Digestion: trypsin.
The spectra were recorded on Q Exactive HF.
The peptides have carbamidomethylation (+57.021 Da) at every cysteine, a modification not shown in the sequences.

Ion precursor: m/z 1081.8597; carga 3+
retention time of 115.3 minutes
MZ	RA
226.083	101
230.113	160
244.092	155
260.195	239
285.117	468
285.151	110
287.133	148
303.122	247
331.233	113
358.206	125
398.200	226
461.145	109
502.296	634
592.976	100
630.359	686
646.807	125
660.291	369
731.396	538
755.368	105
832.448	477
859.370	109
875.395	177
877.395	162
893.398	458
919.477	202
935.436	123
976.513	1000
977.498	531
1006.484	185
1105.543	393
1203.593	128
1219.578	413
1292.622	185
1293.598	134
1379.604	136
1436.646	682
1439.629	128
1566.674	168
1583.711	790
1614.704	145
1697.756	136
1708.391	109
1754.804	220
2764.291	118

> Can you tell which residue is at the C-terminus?
Lysine (K).

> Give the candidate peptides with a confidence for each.
SQSIAENYITQGVVGIFGCNEGSTTGAGNAIK [confident, 99%]

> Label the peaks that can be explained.
226.08 is EN-H2O internal; 230.11 is TQ internal; 244.09 is EN internal; 260.20 is y2; 285.12 is b3-H2O; 285.15 is QGV internal; 287.13 is TQG internal; 303.12 is b3; 331.23 is y3; 398.20 is b4-H2O; 461.15 is GCNE internal; 502.30 is y5; 630.36 is y7; 731.40 is y8; 832.45 is y9; 875.40 is b8-H2O; 877.40 is y18^2; 893.40 is b8; 919.48 is y10; 976.51 is y11; 1006.48 is b9; 1105.54 is y12; 1219.58 is y13; 1292.62 is b12; 1379.60 is y14; 1436.65 is y15; 1566.67 is y16-NH3; 1583.71 is y16